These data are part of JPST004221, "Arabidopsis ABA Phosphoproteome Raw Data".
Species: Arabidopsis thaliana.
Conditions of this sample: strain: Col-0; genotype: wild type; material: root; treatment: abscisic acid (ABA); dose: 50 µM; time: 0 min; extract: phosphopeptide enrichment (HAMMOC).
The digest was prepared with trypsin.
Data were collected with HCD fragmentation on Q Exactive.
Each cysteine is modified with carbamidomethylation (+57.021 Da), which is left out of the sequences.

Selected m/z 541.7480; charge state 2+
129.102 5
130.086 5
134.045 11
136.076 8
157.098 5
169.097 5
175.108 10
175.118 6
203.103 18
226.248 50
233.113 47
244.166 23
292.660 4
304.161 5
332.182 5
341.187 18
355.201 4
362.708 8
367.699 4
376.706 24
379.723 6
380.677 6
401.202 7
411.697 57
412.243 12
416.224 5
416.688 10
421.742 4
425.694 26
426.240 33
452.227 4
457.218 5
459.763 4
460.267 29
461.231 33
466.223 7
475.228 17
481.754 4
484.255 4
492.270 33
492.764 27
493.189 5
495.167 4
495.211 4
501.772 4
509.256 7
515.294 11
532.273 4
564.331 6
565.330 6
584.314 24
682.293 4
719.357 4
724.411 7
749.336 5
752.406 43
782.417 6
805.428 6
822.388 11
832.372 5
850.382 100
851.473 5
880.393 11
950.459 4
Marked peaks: 134.045 is y1 +D, 233.113 is y2 +V, 401.202 is y4 +PA, 880.393 is y8, 203.103 is b2 +TT, 416.224 is b4 +GR, 515.294 is b5 +V, 682.293 is b6 +S(ph), 850.382 is b8 +PA, 425.694 is b8^2+, 475.228 is b9^2+ +V, 782.417 is y8-H3PO4, 584.314 is b6-H3PO4, 292.660 is b6-H3PO4^2+, 341.187 is b7-H3PO4^2+, 752.406 is b8-H3PO4, 832.372 is b8-H2O, 376.706 is b8-H3PO4^2+, 416.688 is b8-H2O^2+, 851.473 is b9-H3PO4, 426.240 is b9-H3PO4^2+, 466.223 is b9-H2O^2+, 175.108 is a2, 822.388 is a8, 492.764 is precursor-H3PO4^2+, 169.097 is PA internal
Peptide candidates:
1. TTGRVS(ph)PAVD, probability 99%
Elemental formula: C41H72N13O19P
Theoretical neutral mass: 1081.4805 Da
Precursor mass error: +0.9 ppm
Intensity explained: 56%
Bonds covered: 6 of 9
Protein: Uncharacterized protein At1g15400 (At1g15400, Q9XI29)
Species: Arabidopsis thaliana
Precursor neutral mass: 1081.481 Da
Termini: one end was not made by the enzyme
Residues whose order the peaks leave open: G3-R4, P7-A8